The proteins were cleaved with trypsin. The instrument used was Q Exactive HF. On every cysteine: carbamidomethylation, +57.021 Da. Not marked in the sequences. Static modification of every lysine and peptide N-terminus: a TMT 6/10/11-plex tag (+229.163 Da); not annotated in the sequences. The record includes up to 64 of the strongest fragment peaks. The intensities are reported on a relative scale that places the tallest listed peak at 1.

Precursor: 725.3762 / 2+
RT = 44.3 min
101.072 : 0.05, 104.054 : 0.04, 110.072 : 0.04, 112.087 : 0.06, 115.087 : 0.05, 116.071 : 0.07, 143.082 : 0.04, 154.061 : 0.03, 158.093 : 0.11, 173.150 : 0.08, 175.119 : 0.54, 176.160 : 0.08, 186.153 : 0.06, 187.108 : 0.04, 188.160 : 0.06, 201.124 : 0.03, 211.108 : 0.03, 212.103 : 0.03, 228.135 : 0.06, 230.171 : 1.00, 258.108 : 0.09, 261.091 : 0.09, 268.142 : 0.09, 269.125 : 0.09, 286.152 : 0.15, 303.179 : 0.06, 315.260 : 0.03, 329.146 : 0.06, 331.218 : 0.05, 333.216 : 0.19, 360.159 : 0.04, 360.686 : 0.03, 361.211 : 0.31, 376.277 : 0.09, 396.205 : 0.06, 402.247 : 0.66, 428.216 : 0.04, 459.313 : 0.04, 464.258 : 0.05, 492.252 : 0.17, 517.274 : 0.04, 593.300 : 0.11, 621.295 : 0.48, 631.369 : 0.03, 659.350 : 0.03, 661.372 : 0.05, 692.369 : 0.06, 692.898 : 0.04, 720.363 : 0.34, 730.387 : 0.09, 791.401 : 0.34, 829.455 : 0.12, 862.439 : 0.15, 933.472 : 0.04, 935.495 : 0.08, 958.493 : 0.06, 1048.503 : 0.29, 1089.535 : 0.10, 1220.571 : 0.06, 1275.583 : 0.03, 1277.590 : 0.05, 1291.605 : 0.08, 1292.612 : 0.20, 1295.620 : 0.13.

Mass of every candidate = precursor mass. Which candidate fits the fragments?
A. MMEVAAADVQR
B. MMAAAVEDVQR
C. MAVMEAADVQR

Option A. Ion types: b and y; matched: 17 for A, 10 for B and 11 for C.

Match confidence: secure, 99%
Peak identities: tag ion = 230.171, y3 = 402.247, y1 = 175.119, b3 = 621.295, b4 = 720.363, b5 = 791.401, b1 = 361.211, b8 = 1048.503, a1 = 333.216, b2 = 492.252, y2-NH3 = 286.152, b6 = 862.439, y8 = 829.455, y1-NH3 = 158.093, a3 = 593.300, y10 = 1089.535, ME internal = 261.091, y7 = 730.387, AAD internal = 258.108, VQ internal = 228.135, y2 = 303.179, a4 = 692.369, AAAD internal = 329.146, y9 = 958.493, immonium R-NH3 = 112.087, AA-CO internal = 115.087, immonium Q = 101.072, a2 = 464.258, y4 = 517.274, b7 = 933.472, MEV internal = 360.159, AA internal = 143.082, immonium M = 104.054, y6 = 659.350